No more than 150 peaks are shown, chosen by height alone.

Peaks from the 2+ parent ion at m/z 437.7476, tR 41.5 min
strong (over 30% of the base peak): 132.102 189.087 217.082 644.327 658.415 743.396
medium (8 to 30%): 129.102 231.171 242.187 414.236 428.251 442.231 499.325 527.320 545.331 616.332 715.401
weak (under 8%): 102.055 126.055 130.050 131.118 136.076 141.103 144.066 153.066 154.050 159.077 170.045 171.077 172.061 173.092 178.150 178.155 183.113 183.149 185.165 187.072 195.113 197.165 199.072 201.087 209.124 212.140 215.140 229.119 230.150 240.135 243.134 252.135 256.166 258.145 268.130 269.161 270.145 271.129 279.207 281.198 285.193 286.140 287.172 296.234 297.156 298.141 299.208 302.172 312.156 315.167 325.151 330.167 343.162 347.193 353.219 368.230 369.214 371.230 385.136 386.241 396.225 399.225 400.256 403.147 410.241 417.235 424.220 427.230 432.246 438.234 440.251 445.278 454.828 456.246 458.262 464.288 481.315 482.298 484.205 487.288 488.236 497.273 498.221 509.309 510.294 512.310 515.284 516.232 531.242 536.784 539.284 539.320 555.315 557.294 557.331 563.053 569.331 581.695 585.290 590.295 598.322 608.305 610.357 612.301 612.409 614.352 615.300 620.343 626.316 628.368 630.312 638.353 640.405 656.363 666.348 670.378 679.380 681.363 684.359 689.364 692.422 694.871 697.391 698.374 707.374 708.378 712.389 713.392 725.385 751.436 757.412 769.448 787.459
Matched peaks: 644.327 (b6); 132.102 (y1); 658.415 (y6); 743.396 (b7); 189.087 (a2); 217.082 (b2); 414.236 (internal KGEV); 715.401 (a7); 527.320 (y5-H2O); 545.331 (y5); 428.251 (internal EIKG); 616.332 (a6); 242.187 (internal IK); 231.171 (y2); 330.167 (b3); 515.284 (b5); 315.167 (internal KGE); 725.385 (b7-H2O); 626.316 (b6-H2O); 640.405 (y6-H2O); 286.140 (internal GEV); 497.273 (b5-H2O); 787.459 (y7); 769.448 (y7-H2O); 458.262 (b4); 187.072 (internal GE); 399.225 (y4-H2O); 297.156 (internal KGE-H2O); 371.230 (internal EIK); 199.072 (b2-H2O); 102.055 (Imm-E); 417.235 (y4); 312.156 (b3-H2O); 440.251 (b4-H2O); 299.208 (internal IKG); 258.145 (b5++); 268.130 (internal GEV-H2O); 302.172 (a3); 487.288 (a5); 229.119 (internal EV); 353.219 (internal EIK-H2O); 159.077 (internal GE-CO); 243.134 (internal EI); 215.140 (internal EI-CO)
ID: SEIKGEVL
Confidence: high
Monoisotopic mass: 873.4807 Da
Share of listed intensity explained: 76%
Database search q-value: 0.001
Species: Homo sapiens
Observed mass: 873.481 Da
Order not fixed by the main ion series: none

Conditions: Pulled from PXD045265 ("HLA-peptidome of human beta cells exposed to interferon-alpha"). The sample was prepared from Homo sapiens. Conditions of this sample: strain: ECN90 beta-cell line; material: pancreatic beta cells; treatment: interferon-alpha; fraction: odd HPLC fractions pool. Was there a digestion step? No, the peptides were measured without protease treatment. The spectra were recorded on Q Exactive HF.